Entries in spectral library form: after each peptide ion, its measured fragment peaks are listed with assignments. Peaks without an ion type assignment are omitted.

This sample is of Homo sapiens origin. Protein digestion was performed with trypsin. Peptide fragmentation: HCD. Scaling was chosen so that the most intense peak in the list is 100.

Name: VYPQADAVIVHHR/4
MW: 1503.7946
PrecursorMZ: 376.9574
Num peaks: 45
101.072 8 Imm-Q
110.072 33 Imm-H
136.076 90 Imm-Y
143.119 28 AV-CO internal
159.077 23 AD-CO internal
171.114 17 AV internal
175.120 52 y1
185.166 40 VI-CO internal
187.072 32 AD internal
198.125 13 PQ-CO internal
213.161 16 VI internal
225.123 49 y3^2
226.120 70 PQ internal
235.145 51 a2
258.110 16 ADA internal
263.140 28 b2
274.658 28 y4^2
275.126 7 HH internal
284.198 6 AVI internal
286.141 18 DAV internal
295.153 7 y2-NH3
297.157 19 PQA internal
312.179 47 y2
331.200 60 y5^2
350.221 5 IVH internal
357.178 7 ADAV internal
360.194 10 b3
380.734 30 y6^2
399.225 5 DAVI internal
412.185 17 PQAD internal
414.897 5 y11^3
416.253 22 y7^2
432.212 7 y3-NH3
449.239 90 y3
473.767 15 y8^2
483.221 6 PQADA internal
488.250 9 b4
509.285 6 y9^2
531.285 6 y4-NH3
548.308 100 y4
564.803 9 y10-NH3^2
582.291 7 PQADAV internal
661.393 83 y5
760.462 12 y6
831.498 5 y7
Confidence: near certain, 99%

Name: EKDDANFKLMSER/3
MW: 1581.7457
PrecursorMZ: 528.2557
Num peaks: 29
102.056 20 a1
104.054 8 Imm-M
120.081 52 Imm-F
175.119 43 y1
231.062 7 DD internal
240.135 37 b2-H2O
276.171 11 FK internal
302.099 5 DDA internal
304.162 7 y2
355.161 12 b3-H2O
382.210 11 y6^2
391.194 27 y3
416.142 6 DDAN internal
470.189 9 b4-H2O
485.244 15 y12^3
512.769 11 y8^2
522.254 64 prec-H2O^3
522.588 77 prec-H2O^3+i
541.228 7 b5-H2O
548.286 23 y9^2
605.801 17 y10^2
635.319 100 y5
640.305 12 b11^2
654.801 6 y11-NH3^2
655.269 6 b6-H2O
663.313 65 y11^2
763.414 24 y6
910.480 6 y7
930.429 6 b8-H2O
Confidence: near certain, 99%